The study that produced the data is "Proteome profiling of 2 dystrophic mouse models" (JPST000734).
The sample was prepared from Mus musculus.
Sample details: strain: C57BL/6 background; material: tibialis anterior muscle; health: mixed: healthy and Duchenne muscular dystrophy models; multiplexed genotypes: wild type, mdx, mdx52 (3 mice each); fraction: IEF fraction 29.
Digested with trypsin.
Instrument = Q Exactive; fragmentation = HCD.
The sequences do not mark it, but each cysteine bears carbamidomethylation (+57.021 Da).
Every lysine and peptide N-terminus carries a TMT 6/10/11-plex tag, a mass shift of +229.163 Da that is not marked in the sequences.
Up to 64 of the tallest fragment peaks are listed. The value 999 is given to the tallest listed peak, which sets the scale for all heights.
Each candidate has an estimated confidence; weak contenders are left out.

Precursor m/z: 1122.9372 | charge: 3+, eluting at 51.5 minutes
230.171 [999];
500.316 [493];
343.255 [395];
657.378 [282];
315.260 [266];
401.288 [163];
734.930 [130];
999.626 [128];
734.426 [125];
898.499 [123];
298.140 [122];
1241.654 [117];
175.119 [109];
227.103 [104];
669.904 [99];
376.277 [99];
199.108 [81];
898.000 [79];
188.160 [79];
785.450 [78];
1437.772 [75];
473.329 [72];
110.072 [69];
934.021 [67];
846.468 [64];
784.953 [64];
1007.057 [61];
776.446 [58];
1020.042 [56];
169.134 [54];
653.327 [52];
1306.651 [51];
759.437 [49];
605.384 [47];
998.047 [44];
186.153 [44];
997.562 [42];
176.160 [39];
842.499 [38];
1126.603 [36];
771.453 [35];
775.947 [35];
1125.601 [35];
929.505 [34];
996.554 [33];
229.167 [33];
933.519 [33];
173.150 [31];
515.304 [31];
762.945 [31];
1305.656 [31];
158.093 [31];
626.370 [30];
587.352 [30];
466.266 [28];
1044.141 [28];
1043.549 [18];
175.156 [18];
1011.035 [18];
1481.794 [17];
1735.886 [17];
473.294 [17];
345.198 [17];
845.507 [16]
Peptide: IPSKDPLEETPEAPVPTNM[Oxidation]STAADLLR, high
Mass error: +3.1 ppm; Share of listed intensity explained: 79%; Cleavages seen: 14 of 26; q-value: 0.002; Observed mass: 3365.790 Da; Residues whose order the peaks leave open: P2-D5, P6-L7, P11-E12, P14-V15, P16-M19, T21-A22, A23-D24
Interpreted peaks:
230.171 [999] <whole tag>;
500.316 [493] <b5++>;
343.255 [395] <b1>;
657.378 [282] <int. PSKD>;
315.260 [266] <a1>;
401.288 [163] <y3>;
734.930 [130] <b9++ M+1>;
999.626 [128] <b5>;
734.426 [125] <b9++>;
898.499 [123] <b12++ M+1>;
298.140 [122] <int. PEA>;
1241.654 [117] <y12-CH4SO>;
175.119 [109] <y1>;
227.103 [104] <int. PE>;
669.904 [99] <b8++>;
376.277 [99] <unassigned>;
199.108 [81] <int. TP>;
898.000 [79] <b12++>;
188.160 [79] <unassigned>;
785.450 [78] <b10++ M+1>;
1437.772 [75] <y14-CH4SO>;
473.329 [72] <unassigned>;
110.072 [69] <unassigned>;
934.021 [67] <b13++ M+1>;
846.468 [64] <y8>;
784.953 [64] <b10++>;
1007.057 [61] <unassigned>;
776.446 [58] <b10-H2O++ M+1>;
1020.042 [56] <unassigned>;
169.134 [54] <unassigned>;
653.327 [52] <y12++>;
1306.651 [51] <unassigned>;
759.437 [49] <y7>;
605.384 [47] <b7++>;
998.047 [44] <unassigned>;
186.153 [44] <unassigned>;
997.562 [42] <unassigned>;
176.160 [39] <unassigned>;
842.499 [38] <unassigned>;
1126.603 [36] <unassigned>;
771.453 [35] <unassigned>;
775.947 [35] <b10-H2O++>;
1125.601 [35] <unassigned>;
929.505 [34] <y9-CH4SO>;
996.554 [33] <unassigned>;
229.167 [33] <unassigned>;
933.519 [33] <b13++>;
173.150 [31] <unassigned>;
515.304 [31] <unassigned>;
762.945 [31] <unassigned>;
1305.656 [31] <y12>;
158.093 [31] <y1-NH3>;
626.370 [30] <unassigned>;
587.352 [30] <y5>;
466.266 [28] <unassigned>;
1044.141 [28] <unassigned>;
1043.549 [18] <y10-CH4SO>;
175.156 [18] <unassigned>;
1011.035 [18] <unassigned>;
1481.794 [17] <unassigned>;
1735.886 [17] <unassigned>;
473.294 [17] <int. KD>;
345.198 [17] <unassigned>;
845.507 [16] <unassigned>